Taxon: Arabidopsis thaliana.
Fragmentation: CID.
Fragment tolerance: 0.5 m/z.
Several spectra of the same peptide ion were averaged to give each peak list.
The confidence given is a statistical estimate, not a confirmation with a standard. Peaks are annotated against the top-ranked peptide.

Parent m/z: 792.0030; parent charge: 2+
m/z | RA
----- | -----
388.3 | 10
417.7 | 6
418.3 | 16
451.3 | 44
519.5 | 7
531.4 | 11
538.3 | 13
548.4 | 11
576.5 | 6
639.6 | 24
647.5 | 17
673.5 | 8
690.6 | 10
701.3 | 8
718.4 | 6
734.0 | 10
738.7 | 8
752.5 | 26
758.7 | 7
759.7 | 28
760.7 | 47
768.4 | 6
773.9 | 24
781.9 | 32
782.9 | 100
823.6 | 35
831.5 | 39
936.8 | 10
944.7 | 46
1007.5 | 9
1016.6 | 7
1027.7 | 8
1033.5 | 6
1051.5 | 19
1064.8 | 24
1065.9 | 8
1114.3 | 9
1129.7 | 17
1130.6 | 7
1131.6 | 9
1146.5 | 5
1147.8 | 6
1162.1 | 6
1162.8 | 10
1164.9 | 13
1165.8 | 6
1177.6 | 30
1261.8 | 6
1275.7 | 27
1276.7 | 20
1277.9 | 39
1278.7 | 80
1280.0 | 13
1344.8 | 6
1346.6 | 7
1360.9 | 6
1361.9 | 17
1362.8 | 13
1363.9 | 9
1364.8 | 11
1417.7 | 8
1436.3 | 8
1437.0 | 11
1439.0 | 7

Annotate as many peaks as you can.
451.3 [y1]; 519.5 [b2]; 538.3 [y2]; 548.4 [a3]; 576.5 [b3]; 639.6 [y3]; 647.5 [b4]; 752.5 [y4]; 760.7 [b5]; 782.9 [p-H2O(2+)]; 823.6 [y5]; 831.5 [b6]; 936.8 [y6]; 944.7 [b7]; 1007.5 [y7]; 1027.7 [b8-H2O]; 1064.8 [y8]; 1065.9 [y8 13C]; 1177.6 [y9]

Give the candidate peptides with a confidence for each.
1. (itraq8)-TLGALALTSK(itraq8), very strong, 99%

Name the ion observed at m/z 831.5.
m/z 831.5 is due to b6, that is, the first 6 residues (TLGALA), charge 1+.